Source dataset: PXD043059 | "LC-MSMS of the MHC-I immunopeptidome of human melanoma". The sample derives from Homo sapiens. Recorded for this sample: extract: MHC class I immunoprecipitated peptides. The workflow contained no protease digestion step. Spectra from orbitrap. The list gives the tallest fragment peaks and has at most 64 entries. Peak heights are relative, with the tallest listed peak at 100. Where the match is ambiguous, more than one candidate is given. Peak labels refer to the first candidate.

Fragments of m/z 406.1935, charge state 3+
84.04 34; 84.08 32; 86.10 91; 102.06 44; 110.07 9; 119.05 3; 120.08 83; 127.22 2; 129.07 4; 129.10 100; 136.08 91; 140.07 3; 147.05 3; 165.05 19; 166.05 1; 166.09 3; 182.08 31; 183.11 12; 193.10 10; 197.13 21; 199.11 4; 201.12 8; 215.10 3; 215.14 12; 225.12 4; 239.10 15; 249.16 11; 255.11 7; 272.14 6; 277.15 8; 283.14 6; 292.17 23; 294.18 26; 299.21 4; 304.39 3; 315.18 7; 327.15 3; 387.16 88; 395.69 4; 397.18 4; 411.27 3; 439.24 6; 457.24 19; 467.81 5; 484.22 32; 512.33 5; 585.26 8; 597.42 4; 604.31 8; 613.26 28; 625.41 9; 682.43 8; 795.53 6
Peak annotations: 166.09 (y1), 294.18 (y2), 457.24 (y3), 604.31 (y4), 272.14 (b2), 387.16 (b3), 484.22 (b4), 613.26 (b5), 277.15 (y2-NH3), 439.24 (y3-H2O), 255.11 (b2-NH3), 585.26 (a5), 292.17 (YK internal), 84.04 (imm E-H2O), 84.08 (imm K-NH3), 102.06 (imm E), 120.08 (imm F), 136.08 (imm Y)
Best match: DRDPEFYKF, 0.99
Modifications: none
Chemical formula: C57H77N13O17
Theoretical neutral mass: 1215.5560 Da
Precursor mass error: +2.2 ppm
Bonds covered: 7 of 8
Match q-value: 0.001
Species: Homo sapiens
Precursor neutral mass: 1215.559 Da
Residues whose order the peaks leave open: D1-R2